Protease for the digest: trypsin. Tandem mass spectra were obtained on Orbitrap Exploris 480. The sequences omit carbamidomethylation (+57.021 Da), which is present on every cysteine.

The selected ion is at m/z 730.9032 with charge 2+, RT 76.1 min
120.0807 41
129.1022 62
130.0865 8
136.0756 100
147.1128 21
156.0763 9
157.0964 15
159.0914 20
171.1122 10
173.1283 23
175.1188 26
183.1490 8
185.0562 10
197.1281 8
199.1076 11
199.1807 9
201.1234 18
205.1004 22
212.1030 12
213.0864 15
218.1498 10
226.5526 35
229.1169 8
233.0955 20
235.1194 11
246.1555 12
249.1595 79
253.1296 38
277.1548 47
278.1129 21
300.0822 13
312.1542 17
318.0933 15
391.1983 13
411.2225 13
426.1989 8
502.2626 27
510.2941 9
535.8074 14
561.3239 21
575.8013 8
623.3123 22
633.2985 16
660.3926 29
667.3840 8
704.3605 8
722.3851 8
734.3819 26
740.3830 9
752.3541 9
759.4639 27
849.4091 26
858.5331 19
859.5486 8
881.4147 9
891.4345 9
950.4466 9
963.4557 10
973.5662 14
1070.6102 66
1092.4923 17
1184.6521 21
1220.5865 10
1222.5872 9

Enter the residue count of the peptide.
Length: 13 residues.

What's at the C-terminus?
It is lysine (K).

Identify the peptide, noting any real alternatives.
- IYNPDVVVTELAK | 0.99

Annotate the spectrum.
- 129.1022: y1-H2O
- 130.0865: y1-NH3
- 136.0756: imm. Y
- 147.1128: y1
- 201.1234: y2-NH3
- 212.1030: int NP
- 213.0864: int PD
- 218.1498: y2
- 249.1595: a2
- 277.1548: b2
- 278.1129: int YN
- 312.1542: int PDV
- 391.1983: b3
- 411.2225: int PDVV
- 426.1989: int NPDV
- 510.2941: int PDVVV
- 535.8074: y10(2+)
- 561.3239: y5
- 660.3926: y6
- 722.3851: parent-NH3(2+)
- 759.4639: y7
- 858.5331: y8
- 1070.6102: y10
- 1184.6521: y11
Apparently also in the isolation window: DSDLENLWKENPEGVYER [z=3] - y1 175.1188, b3 318.0933, y5 623.3123, y6 752.3541, y7 849.4091, y8 963.4557, y9 1092.4923, y10 1220.5865